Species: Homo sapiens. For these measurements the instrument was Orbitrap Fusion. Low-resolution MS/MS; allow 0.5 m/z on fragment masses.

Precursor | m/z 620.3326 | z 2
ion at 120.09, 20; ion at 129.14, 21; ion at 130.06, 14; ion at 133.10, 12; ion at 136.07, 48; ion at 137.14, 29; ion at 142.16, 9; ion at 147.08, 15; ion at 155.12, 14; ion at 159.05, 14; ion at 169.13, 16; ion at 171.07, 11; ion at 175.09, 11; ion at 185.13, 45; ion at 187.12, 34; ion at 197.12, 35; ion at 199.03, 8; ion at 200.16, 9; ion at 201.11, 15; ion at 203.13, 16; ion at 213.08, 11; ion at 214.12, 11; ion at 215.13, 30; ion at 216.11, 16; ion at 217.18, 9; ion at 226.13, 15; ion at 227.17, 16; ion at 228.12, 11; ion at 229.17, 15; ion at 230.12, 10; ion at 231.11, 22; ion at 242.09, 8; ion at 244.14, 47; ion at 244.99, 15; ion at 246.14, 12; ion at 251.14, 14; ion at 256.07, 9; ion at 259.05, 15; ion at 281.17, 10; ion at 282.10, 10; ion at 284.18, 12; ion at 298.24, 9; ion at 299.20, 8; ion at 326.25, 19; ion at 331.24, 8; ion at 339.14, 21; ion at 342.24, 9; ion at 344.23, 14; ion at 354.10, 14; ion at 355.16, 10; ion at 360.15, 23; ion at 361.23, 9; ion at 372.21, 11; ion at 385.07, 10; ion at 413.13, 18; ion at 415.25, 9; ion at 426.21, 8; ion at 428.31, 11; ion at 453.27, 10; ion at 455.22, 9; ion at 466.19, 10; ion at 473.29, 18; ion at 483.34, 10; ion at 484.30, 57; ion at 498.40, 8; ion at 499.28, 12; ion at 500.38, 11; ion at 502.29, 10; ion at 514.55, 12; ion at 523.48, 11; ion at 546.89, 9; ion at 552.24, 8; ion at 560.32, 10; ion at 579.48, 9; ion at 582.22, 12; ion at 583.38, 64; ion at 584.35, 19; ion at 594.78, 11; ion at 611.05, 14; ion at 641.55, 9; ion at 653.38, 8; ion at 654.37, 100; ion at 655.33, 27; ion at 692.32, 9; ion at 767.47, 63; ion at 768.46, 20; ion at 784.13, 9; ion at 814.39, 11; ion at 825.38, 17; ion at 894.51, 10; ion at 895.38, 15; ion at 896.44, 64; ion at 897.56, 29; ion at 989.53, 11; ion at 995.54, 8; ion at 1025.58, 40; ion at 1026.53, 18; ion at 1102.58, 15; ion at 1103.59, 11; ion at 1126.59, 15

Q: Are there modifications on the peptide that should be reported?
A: Yes (a heavy SILAC label on R11).

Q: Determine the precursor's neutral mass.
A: 1238.651 Da, the result of (m/z minus 1.00728) times 2.

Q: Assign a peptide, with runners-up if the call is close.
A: LTEELAVANNR(+10.01) 99%

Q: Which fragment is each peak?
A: y6 654.37, y5 583.38, y8 896.44, y7 767.47, y4 484.30, y1 185.13, y9 1025.58, b2-H2O 197.12, a2 187.12, b2 215.13, y8 M+1 897.56, y6 M+1 655.33, y7 M+1 768.46, b3-H2O 326.25, y5 M+1 584.35, y3 413.13, b4 473.29, y9 M+1 1026.53, y10 1126.59, b3 344.23, y2-H2O 281.17, b4-H2O 455.22, y2 299.20

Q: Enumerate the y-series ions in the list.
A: y1, y2, y3, y4, y5, y6, y7, y8, y9 and y10.

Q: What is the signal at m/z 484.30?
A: The ion observed at m/z 484.30 is y4. It represents the last 4 residues (ANNR), charge 1+.

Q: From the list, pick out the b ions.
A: b2, b3 and b4.

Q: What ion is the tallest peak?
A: The peak at m/z 654.37 comes from y6, that is, the last 6 residues (AVANNR), charge 1+.